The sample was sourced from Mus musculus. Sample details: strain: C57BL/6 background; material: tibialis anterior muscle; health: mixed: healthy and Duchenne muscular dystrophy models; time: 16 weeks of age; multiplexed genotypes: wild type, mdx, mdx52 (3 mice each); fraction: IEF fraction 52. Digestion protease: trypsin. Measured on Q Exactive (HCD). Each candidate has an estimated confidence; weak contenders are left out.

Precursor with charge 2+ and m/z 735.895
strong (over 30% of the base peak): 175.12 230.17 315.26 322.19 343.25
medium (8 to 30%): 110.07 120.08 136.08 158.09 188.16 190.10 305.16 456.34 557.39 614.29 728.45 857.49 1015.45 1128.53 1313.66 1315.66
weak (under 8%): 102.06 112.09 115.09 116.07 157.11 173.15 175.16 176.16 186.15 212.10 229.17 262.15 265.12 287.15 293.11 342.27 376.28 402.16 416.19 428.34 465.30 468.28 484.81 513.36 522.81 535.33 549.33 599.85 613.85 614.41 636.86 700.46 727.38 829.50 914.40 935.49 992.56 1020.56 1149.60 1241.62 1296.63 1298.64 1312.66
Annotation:
| m/z | ion |
|---|---|
| 175.12 | y1 |
| 322.19 | y2 |
| 614.29 | y4 |
| 914.40 | y7 |
| 1015.45 | y8 |
| 1128.53 | y9 |
| 343.25 | b1 |
| 456.34 | b2 |
| 557.39 | b3 |
| 614.41 | b4 |
| 728.45 | b5 |
| 857.49 | b6 |
| 1020.56 | b7 |
| 1149.60 | b8 |
| 157.11 | y1-H2O |
| 158.09 | y1-NH3 |
| 305.16 | y2-NH3 |
| 315.26 | a1 |
| 428.34 | a2 |
| 700.46 | a5 |
| 829.50 | a6 |
| 992.56 | a7 |
| 727.38 | parent-NH3^2 |
| 265.12 | internal-EY-CO |
| 293.11 | internal-EY |
| 402.16 | internal-TGNE |
| 102.06 | Imm-E |
| 112.09 | Imm-R-NH3 |
| 120.08 | Imm-F |
| 136.08 | Imm-Y |
| 230.17 | whole tag |
Peptide call: [TMT6plex]-LITGNEYQ[Deamidated]FR (very strong, 99%)
Chemical formula: C64[13C]4H104N15[15N]O20; Theoretical neutral mass: 1469.7717 Da; Bond coverage: 9 of 9; Neutral mass: 1469.775 Da; Order taken from the database: none